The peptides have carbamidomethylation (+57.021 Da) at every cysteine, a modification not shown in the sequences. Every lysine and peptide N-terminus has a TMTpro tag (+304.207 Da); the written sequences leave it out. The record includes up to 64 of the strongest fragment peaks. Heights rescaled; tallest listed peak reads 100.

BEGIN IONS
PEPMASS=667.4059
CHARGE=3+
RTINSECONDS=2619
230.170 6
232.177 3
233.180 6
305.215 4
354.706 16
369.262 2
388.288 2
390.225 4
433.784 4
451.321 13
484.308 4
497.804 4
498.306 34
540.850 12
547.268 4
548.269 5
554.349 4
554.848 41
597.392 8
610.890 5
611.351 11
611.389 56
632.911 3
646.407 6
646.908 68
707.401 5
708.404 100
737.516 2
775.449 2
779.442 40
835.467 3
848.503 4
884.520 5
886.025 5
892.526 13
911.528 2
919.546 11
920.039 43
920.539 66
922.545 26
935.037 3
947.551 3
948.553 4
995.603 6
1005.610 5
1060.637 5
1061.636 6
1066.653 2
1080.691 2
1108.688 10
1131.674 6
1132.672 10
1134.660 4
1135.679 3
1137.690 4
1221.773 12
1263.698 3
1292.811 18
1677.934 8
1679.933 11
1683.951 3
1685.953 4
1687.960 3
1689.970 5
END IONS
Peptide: KEEIIAPCK
Certainty: high, 99%
Modified residues: only the fixed ones
Bonds covered: 8 of 8
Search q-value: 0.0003
Species: Mus musculus
Measured neutral mass: 1999.196 Da
Peak identities: 305.215: tag ion | 354.706: y3++ | 369.262: b1++ | 390.225: y4++ | 433.784: b2++ | 451.321: y1 | 498.306: b3++ | 554.848: b4++ | 611.351: y2 | 611.389: b5++ | 646.908: b6++ | 708.404: y3 | 737.516: b1 | 775.449: b8++ | 779.442: y4 | 892.526: y5 | 995.603: b3 | 1005.610: y6 | 1080.691: a4 | 1108.688: b4 | 1134.660: y7 | 1221.773: b5 | 1263.698: y8 | 1292.811: b6

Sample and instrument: The material is from Mus musculus. Experimental condition: extract: streptavidin-enriched biotinylated proteins; fraction: fraction 7. For digestion, trypsin was used. The fragments were produced by HCD.